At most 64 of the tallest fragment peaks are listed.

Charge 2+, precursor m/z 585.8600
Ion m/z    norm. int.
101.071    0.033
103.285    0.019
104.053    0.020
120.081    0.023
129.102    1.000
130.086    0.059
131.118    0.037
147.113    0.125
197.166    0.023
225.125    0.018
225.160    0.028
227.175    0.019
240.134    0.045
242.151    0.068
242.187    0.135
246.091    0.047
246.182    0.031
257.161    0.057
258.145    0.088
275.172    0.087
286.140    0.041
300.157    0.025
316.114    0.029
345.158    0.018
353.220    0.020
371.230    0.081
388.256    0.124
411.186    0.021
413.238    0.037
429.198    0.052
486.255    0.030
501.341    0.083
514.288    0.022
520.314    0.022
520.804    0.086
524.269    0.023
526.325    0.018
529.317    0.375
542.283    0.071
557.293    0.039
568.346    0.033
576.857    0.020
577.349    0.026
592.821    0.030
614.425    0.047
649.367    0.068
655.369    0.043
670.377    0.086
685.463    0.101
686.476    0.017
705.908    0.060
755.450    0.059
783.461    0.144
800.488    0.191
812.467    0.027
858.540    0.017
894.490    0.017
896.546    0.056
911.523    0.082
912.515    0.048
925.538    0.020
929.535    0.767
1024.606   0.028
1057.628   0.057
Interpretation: LKEDALLLQK [very strong]
Mods: none
Calculated monoisotopic mass: 1169.7020 Da
Explained intensity: 82%
Protein's organism: Cellulophaga lytica
Neutral mass: 1169.705 Da
Peak labels: Imm-Q (101.071), y1-H2O (129.102), y1-NH3 (130.086), y1 (147.113), b2-NH3 (225.160), LL internal (227.175), LQ internal (242.151), b2 (242.187), y2-H2O (257.161), y2-NH3 (258.145), y2 (275.172), DAL internal (300.157), EDA internal (316.114), b3-H2O (353.220), b3 (371.230), y3 (388.256), DALL internal (413.238), EDAL internal (429.198), b4 (486.255), y4 (501.341), y9-H2O^2 (520.314), y9-NH3^2 (520.804), y9^2 (529.317), b5 (557.293), prec-H2O^2 (576.857), prec-NH3^2 (577.349), y5 (614.425), b6 (670.377), y6 (685.463), b7 (783.461), y7 (800.488), b8 (896.546), y8-H2O (911.523), y8 (929.535), b9 (1024.606), y9 (1057.628)

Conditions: The study's record names Cellulophaga lytica and Pseudosulfitobacter pseudonitzschiae. Sample conditions: material: cells from agar colonies; medium: RMAR agar (1.2% agar). Protease: trypsin. These are HCD spectra acquired on Orbitrap Exploris 480.